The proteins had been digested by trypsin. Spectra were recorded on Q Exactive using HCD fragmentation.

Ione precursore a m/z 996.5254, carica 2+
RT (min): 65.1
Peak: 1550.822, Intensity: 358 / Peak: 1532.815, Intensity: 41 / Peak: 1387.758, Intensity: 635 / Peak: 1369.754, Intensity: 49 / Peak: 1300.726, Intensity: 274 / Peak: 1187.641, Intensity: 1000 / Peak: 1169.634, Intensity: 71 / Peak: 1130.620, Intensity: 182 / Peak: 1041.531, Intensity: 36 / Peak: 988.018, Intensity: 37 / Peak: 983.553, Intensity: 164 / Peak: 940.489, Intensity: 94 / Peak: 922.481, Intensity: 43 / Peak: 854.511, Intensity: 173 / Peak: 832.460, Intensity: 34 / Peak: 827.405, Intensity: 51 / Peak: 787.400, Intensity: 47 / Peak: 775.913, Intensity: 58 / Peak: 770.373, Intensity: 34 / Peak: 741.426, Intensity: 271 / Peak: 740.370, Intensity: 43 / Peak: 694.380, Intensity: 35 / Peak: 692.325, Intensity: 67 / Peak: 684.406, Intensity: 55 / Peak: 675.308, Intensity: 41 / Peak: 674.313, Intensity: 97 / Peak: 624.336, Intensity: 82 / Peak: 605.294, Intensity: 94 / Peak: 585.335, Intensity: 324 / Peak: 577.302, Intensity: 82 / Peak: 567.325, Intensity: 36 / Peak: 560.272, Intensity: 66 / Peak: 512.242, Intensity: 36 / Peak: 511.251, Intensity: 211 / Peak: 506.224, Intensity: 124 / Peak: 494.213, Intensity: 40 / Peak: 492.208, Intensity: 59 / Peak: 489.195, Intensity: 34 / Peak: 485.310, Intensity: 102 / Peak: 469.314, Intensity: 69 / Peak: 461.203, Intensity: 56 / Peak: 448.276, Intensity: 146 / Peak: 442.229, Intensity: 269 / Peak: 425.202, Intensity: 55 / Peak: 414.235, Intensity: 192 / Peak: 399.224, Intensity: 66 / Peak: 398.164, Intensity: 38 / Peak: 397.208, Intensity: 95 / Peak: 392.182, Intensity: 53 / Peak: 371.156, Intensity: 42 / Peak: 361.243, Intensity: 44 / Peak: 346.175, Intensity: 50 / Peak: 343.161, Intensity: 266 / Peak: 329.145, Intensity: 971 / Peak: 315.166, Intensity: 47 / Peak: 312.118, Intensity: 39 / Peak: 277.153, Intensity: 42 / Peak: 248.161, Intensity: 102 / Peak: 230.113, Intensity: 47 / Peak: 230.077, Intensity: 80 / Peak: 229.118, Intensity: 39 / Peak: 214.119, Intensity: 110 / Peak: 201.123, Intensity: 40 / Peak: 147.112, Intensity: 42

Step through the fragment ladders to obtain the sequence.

The precursor ion at m/z 996.5254 carries charge 2+, so its neutral mass is 1991.036 Da.

Beginning at water plus a proton (19.018), read the y ions from the C-terminus:
y1 147.112: +128.094 = K
y2 248.161: +101.049 = T
y3 361.243: +113.082 = L/I
y4 448.276: +87.033 = S
y5 585.335: +137.059 = H
y6 684.406: +99.071 = V
y7 741.426: +57.020 = G
y8 854.511: +113.085 = L/I
y9 983.553: +129.042 = E
y10 1130.620: +147.067 = F
y11 1187.641: +57.021 = G
y12 1300.726: +113.085 = L/I
y13 1387.758: +87.032 = S
y14 1550.822: +163.064 = Y
Taking the last y ion from MH+ leaves 441.22 = an unread stretch

Start at 1.007 (a proton) and follow the b series from the N-terminus:
b2 214.119: +213.112 = a gap that may be G + R, or N + V (this step gives no order)
b3 329.145: +115.026 = D
b4 442.229: +113.084 = L/I
b5 605.294: +163.065 = Y
b6 692.325: +87.031 = S

These steps get as far as [213.112 Da]DLYSLGFELGVHSLTK, leaving the gaps open. Each L may be isoleucine.

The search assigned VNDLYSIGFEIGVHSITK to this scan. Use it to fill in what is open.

213.112 Da is VN, whose residues add up to 213.111.
Whole peptide: calculated 1991.036 Da, measured 1991.036.

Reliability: firm
Peaks accounted for:
| m/z | ion |
|---|---|
| 147.112 | y(1) |
| 201.123 | int SI |
| 214.119 | b(2) |
| 229.118 | int DL |
| 230.077 | int ND |
| 248.161 | y(2) |
| 277.153 | int LY |
| 312.118 | b(3)-NH3 |
| 329.145 | b(3) |
| 343.161 | int NDL |
| 361.243 | y(3) |
| 392.182 | int DLY |
| 399.224 | int EIGV |
| 414.235 | a(4) |
| 425.202 | b(4)-NH3 |
| 442.229 | b(4) |
| 448.276 | y(4) |
| 506.224 | int NDLY |
| 567.325 | y(5)-H2O |
| 577.302 | a(5) |
| 585.335 | y(5) |
| 605.294 | b(5) |
| 674.313 | b(6)-H2O |
| 684.406 | y(6) |
| 692.325 | b(6) |
| 694.380 | y(13)²⁺ |
| 741.426 | y(7) |
| 775.913 | y(14)²⁺ |
| 787.400 | b(7)-H2O |
| 832.460 | y(15)²⁺ |
| 854.511 | y(8) |
| 983.553 | y(9) |
| 988.018 | p-NH3²⁺ |
| 1130.620 | y(10) |
| 1169.634 | y(11)-H2O |
| 1187.641 | y(11) |
| 1300.726 | y(12) |
| 1369.754 | y(13)-H2O |
| 1387.758 | y(13) |
| 1532.815 | y(14)-H2O |
| 1550.822 | y(14) |